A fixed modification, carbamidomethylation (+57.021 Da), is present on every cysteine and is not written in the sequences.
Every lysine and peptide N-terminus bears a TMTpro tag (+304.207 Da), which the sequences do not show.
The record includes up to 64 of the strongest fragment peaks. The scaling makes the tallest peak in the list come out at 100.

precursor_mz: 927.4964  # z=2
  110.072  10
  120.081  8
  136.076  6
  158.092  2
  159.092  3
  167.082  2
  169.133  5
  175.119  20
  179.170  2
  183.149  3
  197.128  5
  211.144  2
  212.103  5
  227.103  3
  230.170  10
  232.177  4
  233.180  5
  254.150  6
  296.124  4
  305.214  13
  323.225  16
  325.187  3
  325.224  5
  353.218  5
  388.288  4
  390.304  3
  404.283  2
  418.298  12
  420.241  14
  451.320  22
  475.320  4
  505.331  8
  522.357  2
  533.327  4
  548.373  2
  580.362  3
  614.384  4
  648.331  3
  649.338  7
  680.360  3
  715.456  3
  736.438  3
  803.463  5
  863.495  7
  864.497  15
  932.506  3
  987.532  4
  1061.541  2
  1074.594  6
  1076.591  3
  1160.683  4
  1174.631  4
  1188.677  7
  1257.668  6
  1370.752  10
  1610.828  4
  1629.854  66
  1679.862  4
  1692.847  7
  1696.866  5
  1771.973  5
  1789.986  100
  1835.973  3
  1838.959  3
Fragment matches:
* 175.12 = y1+ +R
* 803.46 = y7+
* 932.51 = y8+ +E
* 1061.54 = y9+ +E
* 1174.63 = y10+ +L
* 420.24 = b1+ +D
* 533.33 = b2+ +I
* 680.36 = b3+ +M(ox)
* 1679.86 = b12+
* 158.09 = y1-NH3+
* 1257.67 = y11-CH4SO+
* 1370.75 = y12-CH4SO+
* 987.53 = b6-CH4SO+
* 505.33 = a2+
* 305.21 = intact tag
Candidate peptides:
* DIM(ox)LEELSLLSN(deam)R, probable
Explained intensity: 20%
Backbone bonds with an ion: 7 of 12
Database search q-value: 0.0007

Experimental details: Derived from Python bivittatus. Recorded for this sample: material: heart ventricle tissue; mixed: pooled feeding timepoints (TMT multiplex). Protease: trypsin. Instrument of acquisition: Q Exactive HF-X. The peak lists were processed by MaxQuant, which moves fragments of known charge to their 1+ m/z.